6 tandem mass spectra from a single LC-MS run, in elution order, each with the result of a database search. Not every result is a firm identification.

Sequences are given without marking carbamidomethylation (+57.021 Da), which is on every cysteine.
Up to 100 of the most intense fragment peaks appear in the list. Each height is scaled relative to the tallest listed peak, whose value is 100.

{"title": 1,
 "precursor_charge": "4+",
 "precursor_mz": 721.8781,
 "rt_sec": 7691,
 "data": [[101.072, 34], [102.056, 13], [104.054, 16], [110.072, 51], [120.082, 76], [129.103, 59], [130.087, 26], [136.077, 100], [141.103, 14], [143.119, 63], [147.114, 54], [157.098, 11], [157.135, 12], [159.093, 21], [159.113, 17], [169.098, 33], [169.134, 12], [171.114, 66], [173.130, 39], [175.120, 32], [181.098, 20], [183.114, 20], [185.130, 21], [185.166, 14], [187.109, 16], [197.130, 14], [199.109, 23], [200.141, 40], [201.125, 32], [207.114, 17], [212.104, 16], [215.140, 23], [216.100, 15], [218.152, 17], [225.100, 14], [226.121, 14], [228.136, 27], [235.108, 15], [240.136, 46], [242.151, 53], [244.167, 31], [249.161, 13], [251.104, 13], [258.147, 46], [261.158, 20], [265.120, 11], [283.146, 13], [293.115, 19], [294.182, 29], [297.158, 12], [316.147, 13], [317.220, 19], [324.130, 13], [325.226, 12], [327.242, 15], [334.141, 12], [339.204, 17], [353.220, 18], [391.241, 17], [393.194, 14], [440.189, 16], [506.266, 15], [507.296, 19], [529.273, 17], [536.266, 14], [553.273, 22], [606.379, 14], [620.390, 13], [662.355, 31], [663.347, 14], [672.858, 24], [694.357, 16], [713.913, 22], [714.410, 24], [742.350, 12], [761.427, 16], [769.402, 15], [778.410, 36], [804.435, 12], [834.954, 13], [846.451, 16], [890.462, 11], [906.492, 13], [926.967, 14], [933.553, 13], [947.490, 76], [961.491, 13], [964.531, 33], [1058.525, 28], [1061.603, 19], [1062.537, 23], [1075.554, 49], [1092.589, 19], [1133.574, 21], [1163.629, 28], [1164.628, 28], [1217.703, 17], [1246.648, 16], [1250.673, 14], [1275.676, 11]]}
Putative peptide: VSAYELPNNNLIPAHSPFGNQFGVGIK at M+1
How sure: moderate
Lower-ranked matches: VSAYELPNN(deam)NLIPAHSPFGNQFGVGIK, very weak; VSAYELPN(deam)NNLIPAHSPFGNQFGVGIK, very weak; VSAYELPNNN(deam)LIPAHSPFGNQFGVGIK, very weak
The extra dalton could be deamidation or an isotope peak.
Peak identities (top candidate): [(101.07, "Q immonium"), (102.06, "E immonium"), (110.07, "H immonium"), (120.08, "F immonium"), (129.10, "y1-H2O"), (130.09, "y1-NH3"), (136.08, "Y immonium"), (147.11, "y1"), (159.11, "y3++"), (169.10, "b2-H2O"), (187.11, "b2"), (240.14, "b3-H2O"), (258.15, "b3"), (317.22, "y3"), (393.19, "internal PAHS"), (440.19, "internal PNNN"), (553.27, "internal PNNNL"), (663.35, "b6"), (694.36, "y13++"), (769.40, "y15-H2O++"), (778.41, "y15++"), (834.95, "y16++"), (1163.63, "y11"), (1164.63, "y11 iso1"), (1250.67, "y12")]

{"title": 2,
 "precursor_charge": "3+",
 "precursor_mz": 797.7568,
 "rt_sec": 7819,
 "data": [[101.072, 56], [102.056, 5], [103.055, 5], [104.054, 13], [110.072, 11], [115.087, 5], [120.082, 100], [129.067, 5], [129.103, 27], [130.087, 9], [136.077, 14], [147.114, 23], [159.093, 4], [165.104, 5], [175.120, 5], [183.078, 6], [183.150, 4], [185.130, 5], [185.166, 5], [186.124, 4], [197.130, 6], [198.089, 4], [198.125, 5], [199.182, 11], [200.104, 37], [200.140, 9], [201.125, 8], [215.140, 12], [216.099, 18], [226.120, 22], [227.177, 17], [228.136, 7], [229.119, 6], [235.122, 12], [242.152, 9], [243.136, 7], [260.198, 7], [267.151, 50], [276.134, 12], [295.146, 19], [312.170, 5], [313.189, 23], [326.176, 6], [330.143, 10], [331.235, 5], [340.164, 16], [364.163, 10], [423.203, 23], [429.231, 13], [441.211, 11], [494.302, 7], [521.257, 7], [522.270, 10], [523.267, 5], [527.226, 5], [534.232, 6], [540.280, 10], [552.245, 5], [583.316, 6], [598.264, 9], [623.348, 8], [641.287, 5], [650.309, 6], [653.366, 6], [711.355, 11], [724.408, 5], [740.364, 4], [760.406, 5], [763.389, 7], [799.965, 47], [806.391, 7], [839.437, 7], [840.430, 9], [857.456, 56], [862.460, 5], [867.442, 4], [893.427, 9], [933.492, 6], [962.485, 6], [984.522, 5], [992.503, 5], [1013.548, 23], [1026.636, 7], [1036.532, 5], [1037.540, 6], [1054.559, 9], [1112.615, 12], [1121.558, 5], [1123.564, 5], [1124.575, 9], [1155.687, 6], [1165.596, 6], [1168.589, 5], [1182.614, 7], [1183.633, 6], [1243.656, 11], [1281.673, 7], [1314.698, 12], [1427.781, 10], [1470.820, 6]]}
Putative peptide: FFQPQNTVIAMVGVPHEYALK at M+2
How sure: strong
Lower-ranked matches: n/a
Monoisotopic mass: 2388.2300 Da; Cleavages seen: 14 of 20
Peak identities: [(101.07, "Q immonium"), (102.06, "E immonium"), (104.05, "M immonium"), (110.07, "H immonium"), (120.08, "F immonium"), (129.10, "y1-H2O"), (130.09, "y1-NH3"), (136.08, "Y immonium"), (147.11, "y1"), (260.20, "y2"), (267.15, "a2"), (295.15, "b2"), (331.24, "y3"), (340.16, "internal PQN"), (364.16, "internal PHE"), (423.20, "b3"), (429.23, "y7++"), (441.21, "internal PQNT"), (494.30, "y4"), (527.23, "internal PHEY"), (540.28, "internal PQNTV"), (598.26, "internal PHEYA"), (623.35, "y5"), (653.37, "internal PQNTVI"), (711.36, "internal PHEYAL"), (760.41, "y6"), (839.44, "y7-H2O"), (840.43, "y7-NH3"), (857.46, "y7"), (862.46, "y16-H2O++"), (962.49, "b8"), (1013.55, "y9"), (1112.62, "y10"), (1243.66, "y11"), (1314.70, "y12"), (1427.78, "y13")]

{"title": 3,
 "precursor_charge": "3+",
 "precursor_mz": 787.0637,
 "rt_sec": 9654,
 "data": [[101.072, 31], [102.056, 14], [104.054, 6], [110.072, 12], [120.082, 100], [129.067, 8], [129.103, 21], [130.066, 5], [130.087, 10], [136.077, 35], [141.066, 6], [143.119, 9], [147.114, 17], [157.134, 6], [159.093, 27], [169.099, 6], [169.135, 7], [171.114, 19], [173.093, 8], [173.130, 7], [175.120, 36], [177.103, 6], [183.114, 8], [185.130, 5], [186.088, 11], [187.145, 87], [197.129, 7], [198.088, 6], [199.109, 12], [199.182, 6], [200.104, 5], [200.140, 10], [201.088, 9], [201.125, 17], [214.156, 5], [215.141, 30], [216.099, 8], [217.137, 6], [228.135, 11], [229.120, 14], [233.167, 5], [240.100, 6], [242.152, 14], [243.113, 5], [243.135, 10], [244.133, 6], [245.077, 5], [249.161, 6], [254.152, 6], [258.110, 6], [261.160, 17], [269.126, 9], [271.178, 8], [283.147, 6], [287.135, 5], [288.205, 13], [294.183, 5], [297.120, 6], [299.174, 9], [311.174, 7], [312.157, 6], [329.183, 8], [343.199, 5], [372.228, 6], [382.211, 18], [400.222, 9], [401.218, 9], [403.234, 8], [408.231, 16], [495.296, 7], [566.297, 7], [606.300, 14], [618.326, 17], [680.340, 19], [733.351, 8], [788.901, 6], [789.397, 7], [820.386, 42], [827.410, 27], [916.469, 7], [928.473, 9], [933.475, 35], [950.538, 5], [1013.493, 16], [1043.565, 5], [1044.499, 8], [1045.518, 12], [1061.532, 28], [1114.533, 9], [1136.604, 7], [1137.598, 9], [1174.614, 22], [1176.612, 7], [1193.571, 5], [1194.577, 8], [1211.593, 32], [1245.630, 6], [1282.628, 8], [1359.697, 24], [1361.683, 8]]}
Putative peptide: TLQSLAEQGFAPTWFNYIDR at M+2
How sure: very strong
Lower-ranked matches: n/a
Monoisotopic mass: 2356.1488 Da; Cleavages seen: 12 of 19
Peak identities: [(101.07, "Q immonium"), (102.06, "E immonium"), (120.08, "F immonium"), (136.08, "Y immonium"), (159.09, "W immonium"), (175.12, "y1"), (187.15, "a2"), (197.13, "b2-H2O"), (215.14, "b2"), (311.17, "internal LQS-H2O"), (329.18, "internal LQS"), (343.20, "b3"), (400.22, "internal QSLA"), (403.23, "y3"), (566.30, "y4"), (606.30, "y9++"), (680.34, "y5"), (827.41, "y6"), (928.47, "b9"), (1013.49, "y7"), (1114.53, "y8"), (1193.57, "y9-H2O"), (1194.58, "y9-NH3"), (1211.59, "y9"), (1282.63, "y10")]

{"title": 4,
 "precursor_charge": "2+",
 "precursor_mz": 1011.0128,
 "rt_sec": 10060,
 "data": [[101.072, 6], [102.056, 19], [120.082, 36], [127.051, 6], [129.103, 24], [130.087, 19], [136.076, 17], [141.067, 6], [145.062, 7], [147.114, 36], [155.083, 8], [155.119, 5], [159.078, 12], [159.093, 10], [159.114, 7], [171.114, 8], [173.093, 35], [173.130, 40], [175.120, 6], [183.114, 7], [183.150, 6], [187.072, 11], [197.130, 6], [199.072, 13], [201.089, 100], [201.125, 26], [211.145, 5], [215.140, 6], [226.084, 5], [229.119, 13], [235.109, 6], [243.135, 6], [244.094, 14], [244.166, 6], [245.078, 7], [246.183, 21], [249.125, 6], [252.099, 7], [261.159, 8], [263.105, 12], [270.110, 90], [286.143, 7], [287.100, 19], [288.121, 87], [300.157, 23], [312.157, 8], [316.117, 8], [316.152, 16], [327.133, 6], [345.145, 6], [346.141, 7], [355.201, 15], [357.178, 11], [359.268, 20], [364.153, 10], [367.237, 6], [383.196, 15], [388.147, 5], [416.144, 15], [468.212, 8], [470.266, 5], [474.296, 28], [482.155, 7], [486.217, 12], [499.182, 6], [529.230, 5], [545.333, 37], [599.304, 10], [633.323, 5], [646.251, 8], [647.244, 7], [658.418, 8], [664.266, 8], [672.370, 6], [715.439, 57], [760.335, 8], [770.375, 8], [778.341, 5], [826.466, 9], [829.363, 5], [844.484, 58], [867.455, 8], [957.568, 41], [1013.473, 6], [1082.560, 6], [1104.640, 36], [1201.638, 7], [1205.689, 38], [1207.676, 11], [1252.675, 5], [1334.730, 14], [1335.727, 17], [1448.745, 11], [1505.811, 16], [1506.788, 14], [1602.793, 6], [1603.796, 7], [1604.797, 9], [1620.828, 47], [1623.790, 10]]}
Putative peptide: AESLN(deam)GNETFIEGLADLVK
How sure: moderate
Lower-ranked matches: AESLNGN(deam)ETFIEGLADLVK, very weak
The peaks do not settle the modification site.
Peak identities (top candidate): [(102.06, "E immonium"), (120.08, "F immonium"), (129.10, "y1-H2O"), (130.09, "y1-NH3"), (147.11, "y1"), (159.08, "internal EG-CO"), (171.11, "internal GL"), (173.09, "a2"), (173.13, "internal SL-CO"), (183.11, "internal SL-H2O"), (187.07, "internal EG"), (201.09, "b2"), (201.13, "internal SL"), (215.14, "internal IE-CO"), (226.08, "internal NE-H2O"), (229.12, "internal LN(deam)"), (243.14, "internal IE"), (244.09, "internal NE"), (246.18, "y2"), (249.13, "internal TF"), (270.11, "b3-H2O"), (286.14, "internal LN(deam)G"), (287.10, "internal N(deam)GN"), (288.12, "b3"), (300.16, "internal IEG"), (316.15, "internal SLN(deam)"), (327.13, "internal NET-H2O"), (345.15, "internal NET"), (357.18, "internal GLAD"), (359.27, "y3"), (383.20, "b4-H2O"), (416.14, "internal N(deam)GNE"), (474.30, "y4"), (545.33, "y5"), (658.42, "y6"), (715.44, "y7"), (826.47, "y8-H2O"), (844.48, "y8"), (867.46, "y16++"), (957.57, "y9"), (1104.64, "y10"), (1205.69, "y11"), (1334.73, "y12"), (1335.73, "y12 iso1"), (1603.80, "y15-NH3"), (1604.80, "y15-NH3 iso1"), (1620.83, "y15")]

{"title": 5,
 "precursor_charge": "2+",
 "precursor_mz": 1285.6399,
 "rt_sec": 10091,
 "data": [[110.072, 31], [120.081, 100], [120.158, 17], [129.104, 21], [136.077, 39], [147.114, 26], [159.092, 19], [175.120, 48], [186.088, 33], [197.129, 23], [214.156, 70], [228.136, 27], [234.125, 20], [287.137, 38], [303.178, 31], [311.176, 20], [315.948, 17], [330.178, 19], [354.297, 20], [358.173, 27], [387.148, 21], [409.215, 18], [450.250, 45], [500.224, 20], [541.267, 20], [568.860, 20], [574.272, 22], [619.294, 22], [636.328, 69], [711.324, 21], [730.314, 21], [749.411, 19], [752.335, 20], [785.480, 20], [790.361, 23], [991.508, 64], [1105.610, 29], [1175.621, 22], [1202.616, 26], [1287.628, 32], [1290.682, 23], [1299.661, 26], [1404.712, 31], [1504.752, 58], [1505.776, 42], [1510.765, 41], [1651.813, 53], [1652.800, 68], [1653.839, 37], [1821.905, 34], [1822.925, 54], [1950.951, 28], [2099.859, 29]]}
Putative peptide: ATNANFEGLFTNN(deam)AINQLWFQR
How sure: moderate
Lower-ranked matches: ATNANFEGLFTN(deam)NAINQLWFQR, very weak
Peak identities (top candidate): [(120.08, "F immonium"), (159.09, "W immonium"), (175.12, "y1"), (186.09, "internal NA"), (228.14, "internal IN"), (287.14, "b3"), (303.18, "y2"), (330.18, "a4"), (358.17, "b4"), (450.25, "y3"), (619.29, "b6"), (636.33, "y4"), (730.31, "b7-H2O"), (749.41, "y5"), (991.51, "y7"), (1175.62, "y9"), (1290.68, "y10"), (1404.71, "y11"), (1505.78, "y12"), (1652.80, "y13"), (1822.93, "y15")]

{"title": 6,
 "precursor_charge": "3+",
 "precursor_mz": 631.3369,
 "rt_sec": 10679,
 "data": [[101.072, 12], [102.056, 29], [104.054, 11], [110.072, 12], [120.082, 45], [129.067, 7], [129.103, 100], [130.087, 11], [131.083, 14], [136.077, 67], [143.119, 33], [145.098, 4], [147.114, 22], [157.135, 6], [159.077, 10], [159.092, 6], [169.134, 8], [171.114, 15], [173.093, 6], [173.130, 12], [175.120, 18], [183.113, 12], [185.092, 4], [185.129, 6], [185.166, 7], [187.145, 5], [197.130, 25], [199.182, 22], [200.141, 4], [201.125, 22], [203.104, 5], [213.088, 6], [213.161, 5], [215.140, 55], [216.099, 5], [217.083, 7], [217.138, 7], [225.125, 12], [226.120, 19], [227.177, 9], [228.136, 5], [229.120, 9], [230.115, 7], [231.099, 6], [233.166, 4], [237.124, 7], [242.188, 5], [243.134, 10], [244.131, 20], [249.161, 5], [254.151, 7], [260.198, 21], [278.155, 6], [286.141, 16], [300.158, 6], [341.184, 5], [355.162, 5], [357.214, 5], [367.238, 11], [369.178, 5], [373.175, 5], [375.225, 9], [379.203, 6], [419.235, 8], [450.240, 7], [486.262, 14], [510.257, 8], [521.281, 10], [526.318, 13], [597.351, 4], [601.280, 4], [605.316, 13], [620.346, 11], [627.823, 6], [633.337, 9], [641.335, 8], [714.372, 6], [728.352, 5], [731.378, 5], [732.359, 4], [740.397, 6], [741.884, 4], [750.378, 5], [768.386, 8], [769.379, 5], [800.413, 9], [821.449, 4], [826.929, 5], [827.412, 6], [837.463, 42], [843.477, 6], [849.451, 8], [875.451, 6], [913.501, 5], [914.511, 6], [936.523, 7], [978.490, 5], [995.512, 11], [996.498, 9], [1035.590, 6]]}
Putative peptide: VTDKVEAGLETQVAATMK at M+1
How sure: strong
Lower-ranked matches: n/a
Monoisotopic mass: 1889.9768 Da; Cleavages seen: 10 of 17
Peak identities: [(101.07, "Q immonium"), (102.06, "E immonium"), (104.05, "M immonium"), (129.10, "y1-H2O"), (130.09, "y1-NH3"), (147.11, "y1"), (173.13, "a2"), (183.11, "b2-H2O"), (201.13, "b2"), (278.16, "y2"), (379.20, "y3"), (450.24, "y4"), (521.28, "y5"), (620.35, "y6"), (627.82, "b12-NH3++"), (731.38, "y7-NH3"), (800.41, "b8"), (849.45, "y8"), (913.50, "b9"), (914.51, "b9 iso1"), (978.49, "y9")]

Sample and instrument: Organism: Candida albicans. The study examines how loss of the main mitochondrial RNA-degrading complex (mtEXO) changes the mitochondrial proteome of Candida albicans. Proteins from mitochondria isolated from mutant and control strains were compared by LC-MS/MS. Sample details: material: isolated mitochondria; extract: FASP trypsin digest. Protease used: trypsin. Data were collected with HCD fragmentation on LTQ Orbitrap Elite.